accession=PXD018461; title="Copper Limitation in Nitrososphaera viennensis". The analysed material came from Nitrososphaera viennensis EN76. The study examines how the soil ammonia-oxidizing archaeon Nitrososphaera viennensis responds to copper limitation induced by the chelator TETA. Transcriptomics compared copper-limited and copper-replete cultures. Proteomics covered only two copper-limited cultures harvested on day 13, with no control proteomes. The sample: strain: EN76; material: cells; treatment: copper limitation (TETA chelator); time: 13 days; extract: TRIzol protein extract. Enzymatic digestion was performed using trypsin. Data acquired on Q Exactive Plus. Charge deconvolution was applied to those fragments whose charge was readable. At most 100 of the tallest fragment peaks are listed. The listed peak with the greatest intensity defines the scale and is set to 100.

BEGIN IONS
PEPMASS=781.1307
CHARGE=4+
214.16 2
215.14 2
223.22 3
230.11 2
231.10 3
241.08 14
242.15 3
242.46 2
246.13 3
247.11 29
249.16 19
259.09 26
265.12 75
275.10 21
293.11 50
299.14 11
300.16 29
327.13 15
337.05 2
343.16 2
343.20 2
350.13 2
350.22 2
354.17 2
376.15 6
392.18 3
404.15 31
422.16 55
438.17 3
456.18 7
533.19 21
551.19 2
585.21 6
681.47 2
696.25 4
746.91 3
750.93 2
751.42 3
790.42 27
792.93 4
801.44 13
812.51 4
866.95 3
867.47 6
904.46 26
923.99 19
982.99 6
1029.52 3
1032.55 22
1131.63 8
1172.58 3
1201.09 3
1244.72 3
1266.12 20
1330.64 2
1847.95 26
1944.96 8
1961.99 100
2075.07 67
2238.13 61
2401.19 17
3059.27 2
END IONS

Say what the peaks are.
790.42 is y(6), 904.46 is y(7) +N, 1032.55 is y(8) +K, 1131.63 is y(9) +V, 1244.72 is y(10) +L, 801.44 is y(13) 2+ +TQQ, 866.95 is y(14) 2+ +M, 923.99 is y(15) 2+ +N, 1961.99 is y(16) +D, 2075.07 is y(17) +I, 2238.13 is y(18) +Y, 2401.19 is y(19) +Y, 300.16 is b(3) +GIE, 792.93 is y(13)-NH3 2+, 1944.96 is y(16)-NH3, 1029.52 is y(17)-NH3 2+, 214.16 is int QL-CO, 230.11 is int TQ, 231.10 is int EE-CO, 241.08 is int EE-H2O, 242.15 is int QL, 259.09 is int EE, 265.12 is int EY-CO, 275.10 is int EY-H2O, 293.11 is int EY, 299.14 is int YY-CO, 327.13 is int YY, 343.16 is int IDN, 392.18 is int YID, 404.15 is int EYE-H2O, 422.16 is int EYE, 438.17 is int EYY-H2O, 456.18 is int EYY

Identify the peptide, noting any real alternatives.
  GIEYEEYYIDNMTQQLVKNPERFNK [0.99]

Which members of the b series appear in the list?
b3.

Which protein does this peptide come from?
Putative isocitrate/isopropylmalate dehydrogenase (icd, A0A060HKT0), residues 197 to 221.

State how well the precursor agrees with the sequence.
Compared with the calculated m/z (781.1288), the error amounts to +2.4 ppm.